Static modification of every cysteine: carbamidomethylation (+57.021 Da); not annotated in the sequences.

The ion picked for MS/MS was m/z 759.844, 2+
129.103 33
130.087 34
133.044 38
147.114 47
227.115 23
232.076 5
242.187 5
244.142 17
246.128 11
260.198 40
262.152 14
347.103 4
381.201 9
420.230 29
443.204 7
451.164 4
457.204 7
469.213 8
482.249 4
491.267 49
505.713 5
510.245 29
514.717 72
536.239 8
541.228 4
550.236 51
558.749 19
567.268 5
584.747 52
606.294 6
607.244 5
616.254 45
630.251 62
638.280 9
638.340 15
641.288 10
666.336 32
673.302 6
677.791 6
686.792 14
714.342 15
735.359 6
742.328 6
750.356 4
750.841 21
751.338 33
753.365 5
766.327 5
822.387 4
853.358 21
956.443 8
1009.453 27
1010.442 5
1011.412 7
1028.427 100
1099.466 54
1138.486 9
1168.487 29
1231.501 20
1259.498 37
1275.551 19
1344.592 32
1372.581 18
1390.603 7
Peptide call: SRHEGVSCDACLK
Confidence: confident, 99%
Mods: only the fixed ones
Molecular formula: C59H99N21O22S2
Explained intensity: 79%
Backbone bonds with an ion: 11 of 12
Precursor neutral mass: 1517.673 Da
Order not fixed by the main ion series: S1-R2
Annotated peaks: 129.103 (y1-H2O), 130.087 (y1-NH3), 133.044 (immonium C(cam)), 147.114 (y1), 227.115 (b2-NH3), 232.076 (AC internal), 242.187 (y2-H2O), 244.142 (b2), 260.198 (y2), 347.103 (CDA internal), 381.201 (b3), 420.230 (y3), 457.204 (b8^2), 482.249 (a4), 491.267 (y4), 505.713 (b9-H2O^2), 510.245 (b4), 514.717 (b9^2), 541.228 (b10-H2O^2), 550.236 (b10^2), 567.268 (b5), 606.294 (y5), 630.251 (b11^2), 638.280 (y11^2), 638.340 (a6), 666.336 (b6), 677.791 (b12-H2O^2), 686.792 (b12^2), 735.359 (b7-H2O), 750.841 (p-H2O^2), 751.338 (p-NH3^2), 753.365 (b7), 766.327 (y6), 853.358 (y7), 1009.453 (y9), 1028.427 (b9), 1099.466 (b10), 1138.486 (y10), 1231.501 (a11), 1259.498 (b11), 1275.551 (y11), 1344.592 (a12), 1372.581 (b12)

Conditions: Protein digestion was performed with trypsin. The measurements used Orbitrap Exploris 480 as the mass spectrometer and HCD for fragmentation.